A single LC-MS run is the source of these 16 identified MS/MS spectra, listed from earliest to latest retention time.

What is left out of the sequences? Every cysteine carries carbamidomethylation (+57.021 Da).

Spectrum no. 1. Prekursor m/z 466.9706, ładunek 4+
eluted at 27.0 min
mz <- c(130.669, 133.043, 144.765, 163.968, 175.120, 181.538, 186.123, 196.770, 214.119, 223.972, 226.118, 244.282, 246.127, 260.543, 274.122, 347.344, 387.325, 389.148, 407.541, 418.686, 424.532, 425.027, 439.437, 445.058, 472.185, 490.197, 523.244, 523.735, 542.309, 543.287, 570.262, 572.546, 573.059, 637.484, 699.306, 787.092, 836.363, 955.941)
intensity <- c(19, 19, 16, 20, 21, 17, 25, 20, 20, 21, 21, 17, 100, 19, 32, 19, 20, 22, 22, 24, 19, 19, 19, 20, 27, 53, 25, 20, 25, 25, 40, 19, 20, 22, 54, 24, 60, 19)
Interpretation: CIDTVNVQVHEEHER
ID confidence: 99%
Ion assignments: 133.043 -> a1; 175.120 -> y1; 186.123 -> int. VN-CO; 214.119 -> int. VN; 246.127 -> a2; 274.122 -> b2; 389.148 -> b3; 418.686 -> y6 2+; 472.185 -> b4-H2O; 490.197 -> b4; 523.244 -> y8-H2O 2+; 523.735 -> y8-NH3 2+; 570.262 -> y4; 699.306 -> y5; 836.363 -> y6

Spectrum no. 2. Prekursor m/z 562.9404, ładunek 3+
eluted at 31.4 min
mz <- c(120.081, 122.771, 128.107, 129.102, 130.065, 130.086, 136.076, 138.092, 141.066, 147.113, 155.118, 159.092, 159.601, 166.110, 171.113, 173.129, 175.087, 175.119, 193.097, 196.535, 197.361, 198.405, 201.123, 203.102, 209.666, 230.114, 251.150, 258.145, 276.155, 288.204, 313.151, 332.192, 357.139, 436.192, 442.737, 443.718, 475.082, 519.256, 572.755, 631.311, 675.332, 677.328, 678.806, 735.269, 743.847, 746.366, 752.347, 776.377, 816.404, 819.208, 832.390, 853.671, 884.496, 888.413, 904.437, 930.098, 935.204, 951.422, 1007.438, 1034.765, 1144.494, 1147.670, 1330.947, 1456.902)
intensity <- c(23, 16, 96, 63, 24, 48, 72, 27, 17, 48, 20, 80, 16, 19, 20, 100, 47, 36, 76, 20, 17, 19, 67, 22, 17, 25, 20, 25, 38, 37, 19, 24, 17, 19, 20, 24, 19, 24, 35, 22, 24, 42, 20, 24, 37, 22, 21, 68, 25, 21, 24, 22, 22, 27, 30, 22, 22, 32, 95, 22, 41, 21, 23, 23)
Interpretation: VTTQLHGSADSAGWEK
ID confidence: 90%
Ion assignments: 129.102 -> y1-H2O; 130.086 -> y1-NH3; 147.113 -> y1; 159.092 -> immonium W; 173.129 -> a2; 201.123 -> b2; 258.145 -> y2-H2O; 276.155 -> y2; 519.256 -> y4; 572.755 -> y11 2+; 677.328 -> y6; 743.847 -> y14 2+; 1007.438 -> y10; 1144.494 -> y11

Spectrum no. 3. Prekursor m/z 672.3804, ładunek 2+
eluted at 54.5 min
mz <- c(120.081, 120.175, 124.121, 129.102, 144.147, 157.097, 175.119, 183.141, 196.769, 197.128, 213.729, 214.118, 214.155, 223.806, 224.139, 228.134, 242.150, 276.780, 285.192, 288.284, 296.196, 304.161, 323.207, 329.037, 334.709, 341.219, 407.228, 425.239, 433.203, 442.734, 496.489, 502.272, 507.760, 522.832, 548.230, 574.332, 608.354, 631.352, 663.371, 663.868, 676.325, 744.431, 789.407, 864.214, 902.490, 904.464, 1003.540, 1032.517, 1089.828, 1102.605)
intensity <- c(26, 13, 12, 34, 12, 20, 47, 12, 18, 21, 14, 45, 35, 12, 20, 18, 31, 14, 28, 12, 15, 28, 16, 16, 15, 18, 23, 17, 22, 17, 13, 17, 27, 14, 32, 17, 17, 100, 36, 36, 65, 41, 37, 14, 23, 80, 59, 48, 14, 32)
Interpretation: QLVTLLKDEER
ID confidence: 99%
Ion assignments: 175.119 -> y1; 214.155 -> a2; 224.139 -> b2-H2O; 242.150 -> b2; 304.161 -> y2; 323.207 -> b3-H2O; 341.219 -> b3; 425.239 -> b4-NH3; 433.203 -> y3; 502.272 -> y8 2+; 548.230 -> y4; 608.354 -> y10 2+; 663.371 -> prec-H2O 2+; 663.868 -> prec-NH3 2+; 676.325 -> y5; 789.407 -> y6; 902.490 -> y7; 1003.540 -> y8; 1102.605 -> y9

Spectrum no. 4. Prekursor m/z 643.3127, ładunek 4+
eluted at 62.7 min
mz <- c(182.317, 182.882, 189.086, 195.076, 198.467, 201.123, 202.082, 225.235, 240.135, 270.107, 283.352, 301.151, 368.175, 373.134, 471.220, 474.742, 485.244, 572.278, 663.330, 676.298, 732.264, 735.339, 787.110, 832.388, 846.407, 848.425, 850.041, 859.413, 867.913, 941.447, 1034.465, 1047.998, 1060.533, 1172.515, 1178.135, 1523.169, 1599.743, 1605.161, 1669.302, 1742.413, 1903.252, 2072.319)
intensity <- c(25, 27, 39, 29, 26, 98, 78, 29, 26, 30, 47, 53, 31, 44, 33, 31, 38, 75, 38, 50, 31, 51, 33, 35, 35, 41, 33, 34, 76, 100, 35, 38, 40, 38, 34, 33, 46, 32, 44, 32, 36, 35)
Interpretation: SLSTSNVFACSDRPTVIYSSNHK
ID confidence: 90%
Ion assignments: 201.123 -> b2; 301.151 -> int. SNV; 368.175 -> y6 2+; 485.244 -> y4; 572.278 -> y5; 735.339 -> y6; 832.388 -> y14 2+; 848.425 -> y7; 867.913 -> y15 2+; 941.447 -> y16 2+; 1047.998 -> y18 2+

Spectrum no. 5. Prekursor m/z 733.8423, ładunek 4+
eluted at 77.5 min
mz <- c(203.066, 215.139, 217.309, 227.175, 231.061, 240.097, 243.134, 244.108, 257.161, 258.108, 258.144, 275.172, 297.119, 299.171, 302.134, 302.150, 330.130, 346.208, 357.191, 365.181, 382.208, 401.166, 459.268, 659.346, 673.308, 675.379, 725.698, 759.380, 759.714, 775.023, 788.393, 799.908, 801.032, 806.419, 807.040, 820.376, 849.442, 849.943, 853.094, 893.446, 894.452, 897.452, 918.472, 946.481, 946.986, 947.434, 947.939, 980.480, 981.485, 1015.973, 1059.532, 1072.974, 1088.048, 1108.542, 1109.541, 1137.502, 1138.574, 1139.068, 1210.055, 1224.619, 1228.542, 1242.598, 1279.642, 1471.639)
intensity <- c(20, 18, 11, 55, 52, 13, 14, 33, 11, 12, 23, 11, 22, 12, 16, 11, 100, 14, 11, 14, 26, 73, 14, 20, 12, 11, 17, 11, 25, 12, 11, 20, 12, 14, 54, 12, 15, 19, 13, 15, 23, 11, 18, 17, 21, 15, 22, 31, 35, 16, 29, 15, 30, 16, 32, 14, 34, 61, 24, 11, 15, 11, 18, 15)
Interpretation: DDVALPGFSHFFKENSDEEREHAQK
ID confidence: 90%
Ion assignments: 203.066 -> a2; 231.061 -> b2; 257.161 -> y2-H2O; 258.144 -> y2-NH3; 275.172 -> y2; 302.134 -> a3; 302.150 -> int. PGF; 330.130 -> b3; 346.208 -> y3; 401.166 -> b4; 673.308 -> int. PGFSHF; 807.040 -> y20 3+; 897.452 -> y7; 947.434 -> y15 2+; 947.939 -> y15 2+ M+1; 1015.973 -> y16 2+; 1210.055 -> y20 2+; 1471.639 -> y12
Likely co-fragmented peptide: ILEQGITGPEGHVLSRPEEVEAEAVNR/4 at m/z 733.13, with 227.175 -> b2; 459.268 -> y4; 659.346 -> y6; 788.393 -> y7; 1242.598 -> y11

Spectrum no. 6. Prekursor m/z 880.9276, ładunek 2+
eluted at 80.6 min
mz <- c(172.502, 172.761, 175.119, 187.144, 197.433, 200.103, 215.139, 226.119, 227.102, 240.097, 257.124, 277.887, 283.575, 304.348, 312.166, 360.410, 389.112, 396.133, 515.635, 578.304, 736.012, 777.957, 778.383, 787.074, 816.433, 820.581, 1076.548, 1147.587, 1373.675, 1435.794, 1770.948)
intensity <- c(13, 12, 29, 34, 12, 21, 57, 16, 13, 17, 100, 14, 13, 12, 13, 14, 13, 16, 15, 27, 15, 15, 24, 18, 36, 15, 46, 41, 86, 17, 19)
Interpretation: AQGMPEAGGALAEGFQAR
ID confidence: 90%
Ion assignments: 175.119 -> y1; 200.103 -> b2; 227.102 -> int. PE; 240.097 -> b3-NH3; 257.124 -> b3; 578.304 -> y5; 778.383 -> y7; 1076.548 -> y11; 1147.587 -> y12; 1373.675 -> y14

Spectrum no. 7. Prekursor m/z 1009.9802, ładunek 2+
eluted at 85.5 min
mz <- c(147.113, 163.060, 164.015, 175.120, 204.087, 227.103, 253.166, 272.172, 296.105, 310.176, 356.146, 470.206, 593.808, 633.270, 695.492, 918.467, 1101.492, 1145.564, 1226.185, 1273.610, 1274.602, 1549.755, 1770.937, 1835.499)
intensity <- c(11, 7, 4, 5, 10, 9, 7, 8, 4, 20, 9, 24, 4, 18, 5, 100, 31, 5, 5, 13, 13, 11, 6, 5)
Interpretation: LREYGIADPEEIYCYK
ID confidence: 90%
Ion assignments: 147.113 -> y1; 227.103 -> int. PE; 253.166 -> b2-NH3; 310.176 -> y2; 356.146 -> int. PEE; 470.206 -> y3; 633.270 -> y4; 918.467 -> b8; 1101.492 -> y8; 1273.610 -> b11; 1549.755 -> b13

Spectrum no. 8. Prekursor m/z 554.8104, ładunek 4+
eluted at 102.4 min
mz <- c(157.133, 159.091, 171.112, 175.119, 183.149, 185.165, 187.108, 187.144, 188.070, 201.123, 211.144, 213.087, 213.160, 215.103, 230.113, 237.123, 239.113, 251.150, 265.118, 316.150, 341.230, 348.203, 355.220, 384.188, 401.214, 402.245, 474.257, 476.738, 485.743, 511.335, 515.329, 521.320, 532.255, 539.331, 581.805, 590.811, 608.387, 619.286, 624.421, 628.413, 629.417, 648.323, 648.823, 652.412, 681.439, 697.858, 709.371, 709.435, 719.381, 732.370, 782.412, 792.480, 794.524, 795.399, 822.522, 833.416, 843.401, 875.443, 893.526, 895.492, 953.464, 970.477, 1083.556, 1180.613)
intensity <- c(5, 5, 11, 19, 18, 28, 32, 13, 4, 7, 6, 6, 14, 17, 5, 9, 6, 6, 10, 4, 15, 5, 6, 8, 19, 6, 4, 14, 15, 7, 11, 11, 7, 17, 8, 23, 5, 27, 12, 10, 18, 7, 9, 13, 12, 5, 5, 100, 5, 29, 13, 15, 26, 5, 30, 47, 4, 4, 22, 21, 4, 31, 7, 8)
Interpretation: ALRPTLGIVDPLHTLSMPER
ID confidence: 99%
Ion assignments: 157.133 -> a2; 171.112 -> int. LG; 175.119 -> y1; 183.149 -> int. PL-CO; 185.165 -> int. IV-CO; 201.123 -> int. LS; 211.144 -> int. PL; 213.087 -> int. DP; 213.160 -> int. IV; 239.113 -> int. HT; 251.150 -> int. LH; 341.230 -> b3; 348.203 -> int. PLH; 355.220 -> b7 2+; 384.188 -> y3-NH3; 401.214 -> y3; 476.738 -> y8-H2O 2+; 485.743 -> y8 2+; 511.335 -> a5; 521.320 -> b5-H2O; 532.255 -> y4; 539.331 -> b5; 581.805 -> y10-H2O 2+; 590.811 -> y10 2+; 619.286 -> y5; 624.421 -> a6; 648.323 -> y11 2+; 648.823 -> y11 2+ M+1; 652.412 -> b6; 681.439 -> a7; 697.858 -> y12 2+; 709.435 -> b7; 732.370 -> y6; 794.524 -> a8; 822.522 -> b8; 833.416 -> y7; 970.477 -> y8; 1083.556 -> y9; 1180.613 -> y10
Likely co-fragmented peptide: DVTYLILNR/2 at m/z 553.81, with 215.103 -> b2; 316.150 -> b3; 402.245 -> y3; 515.329 -> y4; 628.413 -> y5

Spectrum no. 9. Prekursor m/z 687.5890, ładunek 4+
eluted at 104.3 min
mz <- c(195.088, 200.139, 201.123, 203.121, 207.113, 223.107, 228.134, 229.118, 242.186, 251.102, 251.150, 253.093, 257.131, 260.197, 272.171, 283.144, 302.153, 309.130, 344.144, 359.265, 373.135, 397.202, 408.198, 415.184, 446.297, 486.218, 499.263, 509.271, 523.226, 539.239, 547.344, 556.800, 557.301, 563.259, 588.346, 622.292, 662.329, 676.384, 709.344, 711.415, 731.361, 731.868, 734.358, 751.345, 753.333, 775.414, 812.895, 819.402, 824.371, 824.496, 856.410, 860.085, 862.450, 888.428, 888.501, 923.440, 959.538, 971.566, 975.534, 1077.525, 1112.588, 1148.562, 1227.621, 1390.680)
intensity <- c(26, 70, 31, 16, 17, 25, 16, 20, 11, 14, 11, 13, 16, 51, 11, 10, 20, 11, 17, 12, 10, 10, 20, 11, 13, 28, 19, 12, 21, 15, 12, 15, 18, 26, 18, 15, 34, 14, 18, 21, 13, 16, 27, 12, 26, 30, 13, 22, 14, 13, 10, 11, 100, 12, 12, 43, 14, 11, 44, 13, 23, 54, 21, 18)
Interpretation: VAMVGHNVDLSYAYDHLGEETSVLK
ID confidence: 99%
Ion assignments: 242.186 -> y2-H2O; 260.197 -> y2; 302.153 -> b3; 309.130 -> int. GHN; 359.265 -> y3; 408.198 -> int. VGHN; 446.297 -> y4; 547.344 -> y5; 556.800 -> y10 2+; 557.301 -> y10 2+ M+1; 676.384 -> y6; 709.344 -> b7; 731.361 -> y13 2+; 731.868 -> y13 2+ M+1; 812.895 -> y14 2+; 856.410 -> y15 2+; 862.450 -> y8; 923.440 -> b9; 975.534 -> y9; 1112.588 -> y10; 1227.621 -> y11; 1390.680 -> y12

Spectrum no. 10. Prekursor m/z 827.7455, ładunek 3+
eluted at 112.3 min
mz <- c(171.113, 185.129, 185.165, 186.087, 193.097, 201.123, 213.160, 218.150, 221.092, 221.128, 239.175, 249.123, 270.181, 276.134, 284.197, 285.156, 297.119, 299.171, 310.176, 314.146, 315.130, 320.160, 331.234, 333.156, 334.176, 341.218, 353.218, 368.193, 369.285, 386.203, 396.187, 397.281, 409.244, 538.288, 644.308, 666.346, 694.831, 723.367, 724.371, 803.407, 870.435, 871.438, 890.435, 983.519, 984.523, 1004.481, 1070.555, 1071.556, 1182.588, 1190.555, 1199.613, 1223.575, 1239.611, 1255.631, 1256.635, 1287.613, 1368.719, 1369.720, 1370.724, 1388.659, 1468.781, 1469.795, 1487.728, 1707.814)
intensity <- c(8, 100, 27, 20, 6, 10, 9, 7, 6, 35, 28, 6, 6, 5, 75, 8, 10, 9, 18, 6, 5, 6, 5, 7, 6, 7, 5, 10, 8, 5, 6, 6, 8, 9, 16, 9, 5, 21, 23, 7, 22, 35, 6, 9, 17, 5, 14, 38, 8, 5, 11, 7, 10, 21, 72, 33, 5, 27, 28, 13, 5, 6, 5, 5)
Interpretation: TFQGQVLGYVTPWNSHGYDIAK
ID confidence: 99%
Ion assignments: 201.123 -> y2-NH3; 218.150 -> y2; 221.128 -> a2; 249.123 -> b2; 331.234 -> y3; 644.308 -> y11 2+; 666.346 -> y6; 694.831 -> y12 2+; 803.407 -> y7; 890.435 -> y8; 1004.481 -> y9; 1190.555 -> y10; 1287.613 -> y11; 1388.659 -> y12; 1487.728 -> y13; 1707.814 -> y15
Likely co-fragmented peptide: IAVIGQSLFGQEVYK/2 at m/z 826.46, with 185.129 -> b2; 284.197 -> b3; 310.176 -> y2; 397.281 -> b4; 409.244 -> y3; 538.288 -> y4; 723.367 -> y6; 870.435 -> y7; 983.519 -> y8; 1070.555 -> y9; 1255.631 -> y11; 1368.719 -> y12

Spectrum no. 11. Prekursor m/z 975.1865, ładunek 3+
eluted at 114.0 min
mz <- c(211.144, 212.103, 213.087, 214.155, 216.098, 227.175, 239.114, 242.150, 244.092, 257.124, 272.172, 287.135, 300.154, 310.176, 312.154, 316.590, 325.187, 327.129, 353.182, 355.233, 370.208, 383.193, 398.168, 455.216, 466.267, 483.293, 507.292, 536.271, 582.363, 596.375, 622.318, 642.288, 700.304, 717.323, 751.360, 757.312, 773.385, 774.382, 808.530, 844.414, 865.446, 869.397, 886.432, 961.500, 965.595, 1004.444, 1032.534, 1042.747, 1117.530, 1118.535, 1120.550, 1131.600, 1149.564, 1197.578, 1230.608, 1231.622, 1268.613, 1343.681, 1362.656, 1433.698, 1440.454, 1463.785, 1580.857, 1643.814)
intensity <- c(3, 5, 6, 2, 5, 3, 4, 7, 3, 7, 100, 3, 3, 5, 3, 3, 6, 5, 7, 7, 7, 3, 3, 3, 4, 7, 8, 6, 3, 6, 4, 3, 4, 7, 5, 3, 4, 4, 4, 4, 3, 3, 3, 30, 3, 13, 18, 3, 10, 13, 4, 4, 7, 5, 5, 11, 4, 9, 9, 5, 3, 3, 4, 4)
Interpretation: IIQQLVLQTDKGENPDVAPLEDFNVK
ID confidence: 99%
Ion assignments: 227.175 -> b2; 312.154 -> int. PDV; 327.129 -> int. NPD; 355.233 -> b3; 370.208 -> int. IQQ; 383.193 -> int. PDVA; 398.168 -> int. GENP; 455.216 -> int. PLED; 466.267 -> b4-NH3; 483.293 -> b4; 507.292 -> y4; 596.375 -> b5; 622.318 -> y5; 751.360 -> y6; 808.530 -> b7; 961.500 -> y8; 1032.534 -> y9; 1131.600 -> y10; 1343.681 -> y12; 1580.857 -> b14
Likely co-fragmented peptide: GIESQAMLLCASIEGDPR/2 at m/z 973.97, with 272.172 -> y2; 300.154 -> b3; 717.323 -> b7; 844.414 -> y8; 1004.444 -> y9; 1117.530 -> y10; 1230.608 -> y11

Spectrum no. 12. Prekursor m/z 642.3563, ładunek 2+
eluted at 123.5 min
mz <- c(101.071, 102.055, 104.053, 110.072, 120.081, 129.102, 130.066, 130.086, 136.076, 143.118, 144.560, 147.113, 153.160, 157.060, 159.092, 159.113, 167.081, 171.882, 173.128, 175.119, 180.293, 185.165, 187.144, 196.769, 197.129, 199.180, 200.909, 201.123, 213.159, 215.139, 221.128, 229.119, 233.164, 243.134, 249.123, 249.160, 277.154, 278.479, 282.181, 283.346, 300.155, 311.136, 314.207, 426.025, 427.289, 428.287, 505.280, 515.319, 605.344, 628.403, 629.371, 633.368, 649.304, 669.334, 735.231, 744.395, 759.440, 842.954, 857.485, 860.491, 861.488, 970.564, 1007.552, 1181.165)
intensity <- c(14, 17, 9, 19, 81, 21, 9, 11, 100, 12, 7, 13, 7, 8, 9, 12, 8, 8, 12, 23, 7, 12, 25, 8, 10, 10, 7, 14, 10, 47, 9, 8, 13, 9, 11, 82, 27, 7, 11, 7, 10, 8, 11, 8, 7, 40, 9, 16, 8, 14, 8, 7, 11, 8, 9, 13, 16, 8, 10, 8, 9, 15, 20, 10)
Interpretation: YIFTMLSPLAK
ID confidence: 99%
Ion assignments: 104.053 -> immonium M; 120.081 -> immonium F; 129.102 -> y1-H2O; 130.086 -> y1-NH3; 136.076 -> immonium Y; 147.113 -> y1; 201.123 -> y2-NH3; 221.128 -> int. FT-CO; 249.123 -> int. FT; 249.160 -> a2; 277.154 -> b2; 282.181 -> int. PLA; 314.207 -> y3-NH3; 428.287 -> y4; 515.319 -> y5; 628.403 -> y6; 759.440 -> y7; 860.491 -> y8; 1007.552 -> y9

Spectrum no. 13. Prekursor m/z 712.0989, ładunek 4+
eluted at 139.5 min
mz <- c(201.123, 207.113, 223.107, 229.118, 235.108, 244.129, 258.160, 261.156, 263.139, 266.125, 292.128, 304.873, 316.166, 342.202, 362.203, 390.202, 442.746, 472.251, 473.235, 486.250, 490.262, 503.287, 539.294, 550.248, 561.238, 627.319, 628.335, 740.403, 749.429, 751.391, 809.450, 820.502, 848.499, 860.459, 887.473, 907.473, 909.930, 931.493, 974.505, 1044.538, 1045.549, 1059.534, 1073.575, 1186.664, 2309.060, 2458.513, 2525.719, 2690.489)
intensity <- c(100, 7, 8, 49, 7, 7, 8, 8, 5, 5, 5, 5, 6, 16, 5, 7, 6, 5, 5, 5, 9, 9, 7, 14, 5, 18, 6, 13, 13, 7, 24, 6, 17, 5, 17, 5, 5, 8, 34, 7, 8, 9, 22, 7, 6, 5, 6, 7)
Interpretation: DLLAMDKDSFSDSYAIVSFLHQSQK
ID confidence: 90%
Ion assignments: 201.123 -> a2; 207.113 -> int. SF-CO; 229.118 -> b2; 235.108 -> int. SF; 244.129 -> int. DK; 266.125 -> int. HQ; 316.166 -> int. LAM; 342.202 -> b3; 362.203 -> y3; 472.251 -> y4-H2O; 473.235 -> y4-NH3; 490.262 -> y4; 627.319 -> y5; 740.403 -> y6; 887.473 -> y7; 974.505 -> y8; 1073.575 -> y9; 1186.664 -> y10

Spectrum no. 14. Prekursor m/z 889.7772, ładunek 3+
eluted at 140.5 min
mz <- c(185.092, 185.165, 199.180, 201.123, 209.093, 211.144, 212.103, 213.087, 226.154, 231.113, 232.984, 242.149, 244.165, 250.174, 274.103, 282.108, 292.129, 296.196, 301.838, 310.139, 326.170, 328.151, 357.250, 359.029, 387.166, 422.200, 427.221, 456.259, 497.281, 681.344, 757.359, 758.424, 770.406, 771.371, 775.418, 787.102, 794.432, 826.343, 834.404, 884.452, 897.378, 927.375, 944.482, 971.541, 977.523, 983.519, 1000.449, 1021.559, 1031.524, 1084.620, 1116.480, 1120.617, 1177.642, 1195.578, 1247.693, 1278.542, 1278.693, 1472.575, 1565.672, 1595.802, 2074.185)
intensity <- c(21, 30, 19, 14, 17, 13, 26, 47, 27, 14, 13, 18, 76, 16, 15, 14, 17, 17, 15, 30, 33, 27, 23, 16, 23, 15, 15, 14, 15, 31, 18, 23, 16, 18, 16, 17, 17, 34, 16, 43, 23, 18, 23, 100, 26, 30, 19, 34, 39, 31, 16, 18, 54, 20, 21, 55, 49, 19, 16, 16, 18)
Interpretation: IIWDENIVPTEYYSGEGCLALPK
ID confidence: 90%
Ion assignments: 199.180 -> a2; 226.154 -> y2-H2O; 244.165 -> y2; 357.250 -> y3; 758.424 -> y7; 771.371 -> b6; 884.452 -> b7; 944.482 -> y9; 983.519 -> b8; 1031.524 -> y10

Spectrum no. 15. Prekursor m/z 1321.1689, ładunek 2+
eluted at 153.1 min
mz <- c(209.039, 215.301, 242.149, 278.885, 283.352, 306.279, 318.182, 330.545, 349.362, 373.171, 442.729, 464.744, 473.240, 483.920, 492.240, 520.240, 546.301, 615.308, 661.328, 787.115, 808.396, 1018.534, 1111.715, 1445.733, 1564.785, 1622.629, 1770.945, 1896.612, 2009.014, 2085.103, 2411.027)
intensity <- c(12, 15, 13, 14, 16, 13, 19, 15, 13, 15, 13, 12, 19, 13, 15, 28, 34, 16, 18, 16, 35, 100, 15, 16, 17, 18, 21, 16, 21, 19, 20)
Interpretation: SDLGFITFDLSADLQPIFDWNVK
ID confidence: 90%
Ion assignments: 242.149 -> int. LQ; 318.182 -> int. LGF; 373.171 -> b4; 473.240 -> int. PIFD; 520.240 -> b5; 546.301 -> y4; 615.308 -> b6-H2O; 661.328 -> y5; 808.396 -> y6; 1018.534 -> y8; 1445.733 -> y12; 2009.014 -> y17

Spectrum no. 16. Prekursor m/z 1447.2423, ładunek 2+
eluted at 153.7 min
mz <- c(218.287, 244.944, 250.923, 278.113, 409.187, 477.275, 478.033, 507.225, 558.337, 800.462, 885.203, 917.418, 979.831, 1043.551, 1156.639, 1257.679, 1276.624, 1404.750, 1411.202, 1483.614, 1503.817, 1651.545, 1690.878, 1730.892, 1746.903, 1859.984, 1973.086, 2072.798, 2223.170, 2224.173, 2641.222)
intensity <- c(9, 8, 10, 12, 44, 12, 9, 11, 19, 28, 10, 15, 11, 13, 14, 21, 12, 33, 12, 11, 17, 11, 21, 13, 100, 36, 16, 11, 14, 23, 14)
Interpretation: FFNYVSYLIGGEVFTLQDIENGVLR
ID confidence: 99%
Ion assignments: 278.113 -> int. NY; 409.187 -> b3; 477.275 -> int. SYLI; 558.337 -> y5; 800.462 -> y7; 1043.551 -> y9; 1156.639 -> y10; 1257.679 -> y11; 1404.750 -> y12; 1503.817 -> y13; 1746.903 -> y16; 1859.984 -> y17; 1973.086 -> y18; 2223.170 -> y20; 2224.173 -> y20 M+1

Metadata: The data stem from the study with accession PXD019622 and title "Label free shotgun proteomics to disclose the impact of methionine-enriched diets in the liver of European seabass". Sample origin: Dicentrarchus labrax. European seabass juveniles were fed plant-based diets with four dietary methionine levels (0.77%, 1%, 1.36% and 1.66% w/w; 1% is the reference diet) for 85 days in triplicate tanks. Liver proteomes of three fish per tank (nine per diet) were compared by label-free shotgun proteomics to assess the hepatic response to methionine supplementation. For digestion, trypsin was used. Acquisition was done on Q Exactive.